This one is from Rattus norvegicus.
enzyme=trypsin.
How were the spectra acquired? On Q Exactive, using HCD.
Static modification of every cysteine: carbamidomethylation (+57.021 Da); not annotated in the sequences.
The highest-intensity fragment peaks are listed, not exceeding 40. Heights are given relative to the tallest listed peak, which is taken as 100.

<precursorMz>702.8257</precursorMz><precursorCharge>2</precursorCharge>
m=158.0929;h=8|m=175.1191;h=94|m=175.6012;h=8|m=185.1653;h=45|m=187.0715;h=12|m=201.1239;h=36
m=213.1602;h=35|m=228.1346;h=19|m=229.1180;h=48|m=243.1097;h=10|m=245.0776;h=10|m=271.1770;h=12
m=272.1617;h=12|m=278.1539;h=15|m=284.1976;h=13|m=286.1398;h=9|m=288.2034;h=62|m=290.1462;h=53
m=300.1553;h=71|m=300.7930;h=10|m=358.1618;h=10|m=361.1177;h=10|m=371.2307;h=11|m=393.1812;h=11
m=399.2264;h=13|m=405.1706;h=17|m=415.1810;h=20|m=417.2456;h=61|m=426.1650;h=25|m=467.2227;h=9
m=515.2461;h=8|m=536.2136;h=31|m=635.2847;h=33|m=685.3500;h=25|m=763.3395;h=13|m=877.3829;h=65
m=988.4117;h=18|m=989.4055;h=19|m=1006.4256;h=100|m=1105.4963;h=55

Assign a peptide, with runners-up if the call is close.
ADIVENQVMDN(deam)R
Estimated confidence: secure, 99%

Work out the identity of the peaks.
1006.4256 [y_8] | 175.1191 [y_1] | 300.1553 [b_3] | 877.3829 [y_7] | 1105.4963 [y_9] | 290.1462 [y_2] | 229.1180 [internal-DI] | 185.1653 [internal-IV-CO] | 201.1239 [internal-DI-CO] | 213.1602 [internal-IV] | 635.2847 [y_5] | 536.2136 [y_4] | 989.4055 [y_8-NH3] | 228.1346 [internal-QV] | 988.4117 [y_8-H2O] | 405.1706 [y_3] | 399.2264 [b_4] | 763.3395 [y_6] | 272.1617 [a_3] | 187.0715 [b_2] | 371.2307 [a_4] | 243.1097 [internal-NQ] | 158.0929 [y_1-NH3]

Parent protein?
Glutathione S-transferase Mu 1 (Gstm1, P04905), residues 97 to 108 (shared; other genes: 2).